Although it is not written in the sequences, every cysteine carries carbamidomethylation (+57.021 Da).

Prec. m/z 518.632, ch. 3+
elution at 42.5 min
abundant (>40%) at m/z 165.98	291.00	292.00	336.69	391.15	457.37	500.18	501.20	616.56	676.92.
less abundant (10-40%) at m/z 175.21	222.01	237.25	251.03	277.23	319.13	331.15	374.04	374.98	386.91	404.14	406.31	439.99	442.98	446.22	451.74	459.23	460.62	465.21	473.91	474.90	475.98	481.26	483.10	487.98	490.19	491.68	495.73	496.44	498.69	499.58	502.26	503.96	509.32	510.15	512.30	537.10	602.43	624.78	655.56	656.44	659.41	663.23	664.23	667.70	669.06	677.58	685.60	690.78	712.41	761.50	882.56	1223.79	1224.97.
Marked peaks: 501.20 y8++, 457.37 y11+++, 336.69 y5++, 685.60 y11++, 481.26 y12+++, 460.62 b12+++, 386.91 y9+++, 1223.79 b11, 277.23 b5++, 1224.97 b11 iso1, 882.56 b8, 690.78 b12++, 446.22 y3, 498.69 b9++, 331.15 y2, 175.21 y1
Leading candidate: IAPDRSLELIDRR 99%
Modified residues: none
Calculated mass: 1552.8685 Da
Matched intensity: 35%
Cleavages seen: 9 of 12
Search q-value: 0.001
Neutral mass: 1552.874 Da
Residues the ladder does not order: P3-D4, S6-E8

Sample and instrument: Protease: trypsin. Measured on LTQ Orbitrap Elite. Fragment tolerance: 0.5 m/z.